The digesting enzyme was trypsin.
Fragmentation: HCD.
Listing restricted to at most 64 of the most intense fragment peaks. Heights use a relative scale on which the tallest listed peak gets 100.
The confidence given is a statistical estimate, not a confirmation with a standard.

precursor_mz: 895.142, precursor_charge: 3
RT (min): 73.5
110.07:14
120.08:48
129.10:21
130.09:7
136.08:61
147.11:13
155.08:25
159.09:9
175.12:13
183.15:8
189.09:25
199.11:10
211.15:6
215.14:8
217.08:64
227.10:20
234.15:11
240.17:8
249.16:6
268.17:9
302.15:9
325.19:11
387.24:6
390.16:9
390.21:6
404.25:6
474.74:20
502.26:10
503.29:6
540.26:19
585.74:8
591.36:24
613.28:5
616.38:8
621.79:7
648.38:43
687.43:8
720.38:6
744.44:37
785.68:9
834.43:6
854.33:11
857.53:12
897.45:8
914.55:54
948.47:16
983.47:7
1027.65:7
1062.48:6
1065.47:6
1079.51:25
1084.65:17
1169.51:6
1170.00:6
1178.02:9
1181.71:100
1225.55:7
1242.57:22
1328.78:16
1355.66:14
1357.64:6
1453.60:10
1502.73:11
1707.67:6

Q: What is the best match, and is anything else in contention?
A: IGHVNQANNMYLFPGIGLGALLSGAR, confident

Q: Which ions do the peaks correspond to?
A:
110.07  imm. H
120.08  imm. F
136.08  imm. Y
155.08  int PG
175.12  y1
268.17  int PGI
302.15  int FPG
325.19  int PGIG
390.21  y4
474.74  b9²⁺
540.26  b10²⁺
591.36  y13²⁺
613.28  b11-NH3²⁺
616.38  y6
621.79  b11²⁺
720.38  b7
744.44  y8
834.43  b8
857.53  y9
914.55  y10
948.47  b9
1062.48  b10-NH3
1079.51  b10
1084.65  y12
1181.71  y13
1225.55  b11-NH3
1242.57  b11
1328.78  y14
1355.66  b12
1502.73  b13

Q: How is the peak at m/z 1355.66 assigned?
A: The m/z 1355.66 peak is b12, meaning the first 12 residues (IGHVNQANNMYL), charge 1+.

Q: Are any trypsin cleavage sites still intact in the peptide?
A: Zero.